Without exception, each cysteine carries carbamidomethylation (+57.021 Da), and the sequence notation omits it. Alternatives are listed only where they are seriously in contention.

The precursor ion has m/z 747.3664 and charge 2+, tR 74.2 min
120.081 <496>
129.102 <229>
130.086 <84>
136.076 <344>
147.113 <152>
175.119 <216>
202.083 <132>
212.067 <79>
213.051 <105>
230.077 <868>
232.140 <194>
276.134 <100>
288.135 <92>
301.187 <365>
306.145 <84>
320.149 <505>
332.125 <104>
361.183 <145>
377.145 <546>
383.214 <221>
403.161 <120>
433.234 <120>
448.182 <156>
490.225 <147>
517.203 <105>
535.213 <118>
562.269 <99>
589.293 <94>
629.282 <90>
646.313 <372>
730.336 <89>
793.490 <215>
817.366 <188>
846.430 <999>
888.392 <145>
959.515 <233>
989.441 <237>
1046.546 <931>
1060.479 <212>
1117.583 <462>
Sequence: DNFASIVTGVEQ[+0.9840]GR
How sure: 99%
Other possibilities: none close
PTMs: deamidation on Q12
Formula: C63H100N18O24
Theoretical neutral mass: 1492.7158 Da
Cleavages seen: 11 of 13
Protein match: Potassium-transporting ATPase alpha chain 1 (ATP4A, P20648)
Organism: Homo sapiens
Measured neutral mass: 1492.718 Da
Residues whose order the peaks leave open: D1-N2, V7-T8
Assigned peaks: 846.430 y8, 1046.546 y10, 230.077 b2, 377.145 b3, 120.081 Imm-F, 1117.583 y11, 646.313 y6, 959.515 y9, 175.119 y1, 232.140 y2, 448.182 b4, 490.225 y4, 361.183 y3, 202.083 a2, 535.213 b5, 517.203 b5-H2O, 213.051 b2-NH3, 589.293 y5, 288.135 int. FAS-H2O, 629.282 y6-NH3, 730.336 b7-NH3, 306.145 int. FAS, 212.067 b2-H2O

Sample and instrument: The sample under study is from Homo sapiens. The spectra were recorded with HCD fragmentation.